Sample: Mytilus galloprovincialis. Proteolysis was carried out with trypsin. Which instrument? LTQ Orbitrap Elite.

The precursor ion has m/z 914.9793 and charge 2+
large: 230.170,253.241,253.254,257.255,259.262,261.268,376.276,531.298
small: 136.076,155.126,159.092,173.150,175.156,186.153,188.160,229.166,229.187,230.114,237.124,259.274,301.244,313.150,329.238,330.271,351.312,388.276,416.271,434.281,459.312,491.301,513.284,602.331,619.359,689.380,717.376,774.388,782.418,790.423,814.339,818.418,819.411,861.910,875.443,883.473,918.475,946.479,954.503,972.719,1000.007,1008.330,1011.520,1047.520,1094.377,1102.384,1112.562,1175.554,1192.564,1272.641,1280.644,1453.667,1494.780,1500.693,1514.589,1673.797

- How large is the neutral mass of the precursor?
  It is 1827.944 Da, since (m/z − 1.00728) × 2 gives that value.

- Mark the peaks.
  136.076 imm Y, 159.092 imm W, 230.114 internal TGA, 230.170 tag ion, 301.244 a1, 329.238 b1, 376.276 y1, 388.276 a2, 416.271 b2, 491.301 y2, 513.284 b3-H2O, 531.298 b3, 602.331 y3-NH3, 619.359 y3, 689.380 a4, 717.376 b4, 782.418 y4, 790.423 a5, 818.418 b5, 875.443 b6, 883.473 y5, 946.479 b7, 954.503 y6, 1011.520 y7, 1047.520 b8, 1112.562 y8, 1192.564 b9-H2O, 1280.644 y9-H2O, 1453.667 b11, 1500.693 y11

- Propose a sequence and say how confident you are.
  [TMT6plex]-VSDWTGATYQDK[TMT6plex]
Chance of being right: 0.99

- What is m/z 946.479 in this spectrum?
  It is b7 at m/z 946.479: the first 7 residues (VSDWTGA), charge 1+.

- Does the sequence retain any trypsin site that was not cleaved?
  No site was missed.

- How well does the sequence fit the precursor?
  Theoretical m/z 914.9777; mass error +1.7 ppm.

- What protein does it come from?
  Eukaryotic translation initiation factor 3 subunit D (MGAL_10B036759, A0A8B6EC57), residues 42 to 53.